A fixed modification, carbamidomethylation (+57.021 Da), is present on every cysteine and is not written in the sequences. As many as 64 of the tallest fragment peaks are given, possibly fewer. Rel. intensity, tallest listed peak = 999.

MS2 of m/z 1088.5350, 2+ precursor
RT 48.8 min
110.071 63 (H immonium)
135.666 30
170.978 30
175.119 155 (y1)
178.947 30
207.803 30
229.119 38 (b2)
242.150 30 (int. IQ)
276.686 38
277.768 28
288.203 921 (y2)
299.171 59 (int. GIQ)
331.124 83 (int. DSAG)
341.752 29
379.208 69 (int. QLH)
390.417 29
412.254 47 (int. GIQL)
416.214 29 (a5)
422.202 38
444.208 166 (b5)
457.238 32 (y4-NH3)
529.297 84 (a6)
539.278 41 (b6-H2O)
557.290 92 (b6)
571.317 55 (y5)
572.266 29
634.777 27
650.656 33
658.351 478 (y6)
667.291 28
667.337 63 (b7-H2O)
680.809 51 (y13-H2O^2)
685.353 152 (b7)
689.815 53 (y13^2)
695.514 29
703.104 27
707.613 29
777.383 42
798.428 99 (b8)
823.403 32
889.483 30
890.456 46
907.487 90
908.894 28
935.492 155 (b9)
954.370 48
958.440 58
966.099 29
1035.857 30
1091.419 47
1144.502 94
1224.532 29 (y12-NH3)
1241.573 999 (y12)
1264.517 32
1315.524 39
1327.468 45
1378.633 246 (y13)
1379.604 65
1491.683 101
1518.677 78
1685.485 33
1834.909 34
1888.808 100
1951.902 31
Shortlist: {"IDSAGIQLHPGENADSPADIR": "confident, 99%"}
PTMs: none
Monoisotopic mass: 2175.0556 Da
Error: -0.1 ppm
Explained intensity: 73%
Bonds covered: 10 of 20
From protein: Transcription factor Sp3 (SP3, Q02447)
Residues: 529-549
Residues whose order the peaks leave open: I1-D2, S3-G5, P10-D15, P17-D19

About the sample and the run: Sample: Homo sapiens. Experimental condition: clinical group: histologically normal; time: adult; material: B cells; extract: basic reversed-phase peptide fractionation; method: basic reversed-phase fractionation, LTQ Orbitrap Elite; fraction: 03. The spectra were recorded with HCD fragmentation.